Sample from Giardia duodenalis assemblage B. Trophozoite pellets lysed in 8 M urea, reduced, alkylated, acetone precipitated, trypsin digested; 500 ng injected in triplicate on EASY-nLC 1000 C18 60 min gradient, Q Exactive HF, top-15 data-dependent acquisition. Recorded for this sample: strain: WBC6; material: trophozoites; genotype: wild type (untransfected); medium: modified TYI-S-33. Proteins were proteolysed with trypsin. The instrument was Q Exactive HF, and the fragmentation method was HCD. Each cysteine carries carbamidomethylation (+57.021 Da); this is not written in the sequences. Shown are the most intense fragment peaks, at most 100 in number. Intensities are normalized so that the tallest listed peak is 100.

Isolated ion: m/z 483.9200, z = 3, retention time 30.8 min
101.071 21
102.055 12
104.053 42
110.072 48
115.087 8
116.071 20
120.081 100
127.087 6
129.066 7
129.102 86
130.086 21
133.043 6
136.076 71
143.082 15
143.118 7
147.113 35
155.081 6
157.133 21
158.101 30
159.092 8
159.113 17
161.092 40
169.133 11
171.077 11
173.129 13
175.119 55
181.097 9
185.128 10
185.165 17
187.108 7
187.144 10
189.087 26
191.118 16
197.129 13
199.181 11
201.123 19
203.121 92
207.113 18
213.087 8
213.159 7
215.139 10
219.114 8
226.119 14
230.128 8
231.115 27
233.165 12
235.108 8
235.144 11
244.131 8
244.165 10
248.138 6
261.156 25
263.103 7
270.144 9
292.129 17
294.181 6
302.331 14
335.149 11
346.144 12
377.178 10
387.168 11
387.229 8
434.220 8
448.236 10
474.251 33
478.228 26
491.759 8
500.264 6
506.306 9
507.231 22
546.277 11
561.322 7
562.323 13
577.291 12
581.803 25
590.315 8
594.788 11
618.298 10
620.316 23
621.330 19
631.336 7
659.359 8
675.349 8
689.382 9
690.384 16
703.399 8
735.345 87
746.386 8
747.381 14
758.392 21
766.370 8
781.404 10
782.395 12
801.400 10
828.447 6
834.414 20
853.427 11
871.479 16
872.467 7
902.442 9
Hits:
#1 TSVYQLHNFVNK 99%
Modifications: none
Monoisotopic mass: 1448.7412 Da
Mass error: -2.1 ppm
Bond coverage: 8 of 11
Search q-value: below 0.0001
Precursor neutral mass: 1448.738 Da
Residues whose order the peaks leave open: T1-S2, N8-V10
Peak labels:
| m/z | ion |
|---|---|
| 101.07 | Imm-Q |
| 110.07 | Imm-H |
| 120.08 | Imm-F |
| 129.10 | y1-H2O |
| 130.09 | y1-NH3 |
| 136.08 | Imm-Y |
| 147.11 | y1 |
| 161.09 | a2 |
| 171.08 | b2-H2O |
| 189.09 | b2 |
| 244.13 | y2-NH3 |
| 261.16 | y2 |
| 270.14 | b3-H2O |
| 478.23 | int SVYQ |
| 491.76 | y8-NH3++ |
| 500.26 | y8++ |
| 581.80 | y9++ |
| 621.33 | y5 |
| 631.34 | y10++ |
| 758.39 | y6 |
| 871.48 | y7 |